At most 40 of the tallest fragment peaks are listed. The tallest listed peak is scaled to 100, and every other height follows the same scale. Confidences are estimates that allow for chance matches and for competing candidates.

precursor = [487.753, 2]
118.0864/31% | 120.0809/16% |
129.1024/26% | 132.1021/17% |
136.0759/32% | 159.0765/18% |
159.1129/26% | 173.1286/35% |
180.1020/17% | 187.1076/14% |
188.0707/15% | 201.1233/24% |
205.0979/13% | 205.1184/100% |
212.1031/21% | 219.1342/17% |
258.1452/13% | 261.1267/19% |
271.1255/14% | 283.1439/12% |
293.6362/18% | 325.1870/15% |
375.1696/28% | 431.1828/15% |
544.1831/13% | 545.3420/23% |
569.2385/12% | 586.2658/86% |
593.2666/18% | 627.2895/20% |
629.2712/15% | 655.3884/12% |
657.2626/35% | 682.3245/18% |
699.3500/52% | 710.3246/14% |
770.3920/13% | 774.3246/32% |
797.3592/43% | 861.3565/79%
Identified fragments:
m/z 118.09: y1 +V
m/z 205.12: y2 +S
m/z 261.13: b2 +LM[+15.9949]
m/z 375.17: b3 +N
m/z 586.27: b5 +PN
m/z 699.35: b6 +I
m/z 770.39: b7 +A
m/z 187.11: y2-18
m/z 258.15: y3-18
m/z 569.24: b5-17
m/z 682.32: b6-17
m/z 325.19: int(PNI)
Leading candidate: LM[+15.9949]NPNIASV - 99%
Calculated monoisotopic mass: 973.4903 Da
Measured neutral mass: 973.491 Da

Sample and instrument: Sample: Homo sapiens. Experimental condition: extract: HLA-I bound peptides (immunoprecipitation). These peptides were analyzed without prior protease digestion. These are HCD spectra acquired on Orbitrap Fusion Lumos.